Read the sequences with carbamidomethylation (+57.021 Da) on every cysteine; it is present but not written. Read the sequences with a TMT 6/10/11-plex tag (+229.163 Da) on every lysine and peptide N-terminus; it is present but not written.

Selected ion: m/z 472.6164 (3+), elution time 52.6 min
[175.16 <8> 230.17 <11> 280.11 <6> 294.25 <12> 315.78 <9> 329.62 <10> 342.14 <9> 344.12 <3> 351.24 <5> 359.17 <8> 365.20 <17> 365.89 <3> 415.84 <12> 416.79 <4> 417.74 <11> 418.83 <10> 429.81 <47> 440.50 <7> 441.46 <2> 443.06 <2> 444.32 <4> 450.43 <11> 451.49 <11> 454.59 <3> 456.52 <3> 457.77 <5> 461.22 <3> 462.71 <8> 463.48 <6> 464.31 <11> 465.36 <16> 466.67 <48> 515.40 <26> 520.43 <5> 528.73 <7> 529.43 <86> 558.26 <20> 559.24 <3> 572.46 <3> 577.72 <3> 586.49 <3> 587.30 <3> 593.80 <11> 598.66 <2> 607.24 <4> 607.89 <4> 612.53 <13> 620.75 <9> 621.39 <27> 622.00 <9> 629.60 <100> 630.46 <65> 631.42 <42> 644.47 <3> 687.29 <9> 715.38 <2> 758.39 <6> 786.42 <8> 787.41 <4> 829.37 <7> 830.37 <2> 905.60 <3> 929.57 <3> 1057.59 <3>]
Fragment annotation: 175.16 (y(1)), 359.17 (y(3)), 558.26 (y(5)), 687.29 (y(6)), 344.12 (y(6)++), 758.39 (y(7)), 829.37 (y(8)), 587.30 (b(1)), 294.25 (b(1)++), 329.62 (b(2)++), 365.20 (b(3)++), 429.81 (b(4)++), 929.57 (b(5)), 465.36 (b(5)++), 1057.59 (b(6)), 529.43 (b(6)++), 621.39 (b(8)++), 342.14 (y(3)-NH3), 612.53 (b(8)-H2O++), 466.67 (parent-H2O+++), 559.24 (y(5) M+1), 830.37 (y(8) M+1)
First choice: KAAEAQPSR
Confidence in the match: 99%
Next best: none found
Mods: only the fixed ones; Formula: C55[13C]8H108N16[15N]2O18; Calculated monoisotopic mass: 1414.8298 Da; Precursor mass error: -1.7 ppm; Source protein: Solute carrier organic anion transporter family member 1B2 (Slco1b2, Q9QZX8); Location: 9-17; Organism: Rattus norvegicus; Neutral mass: 1414.827 Da; Order not shown by the fragments: P7-S8

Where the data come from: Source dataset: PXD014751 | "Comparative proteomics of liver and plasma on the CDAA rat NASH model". Species of origin: Rattus norvegicus. Sample conditions: strain: Han Wistar (RjHan:WI); time: 12 weeks on diet; diet: CDAA and CSAA animals mixed in one TMT plex. Protease used: trypsin. MS2 spectra: CID, acquired on Orbitrap Fusion Lumos. MS2 resolution: low (0.5 m/z tolerance).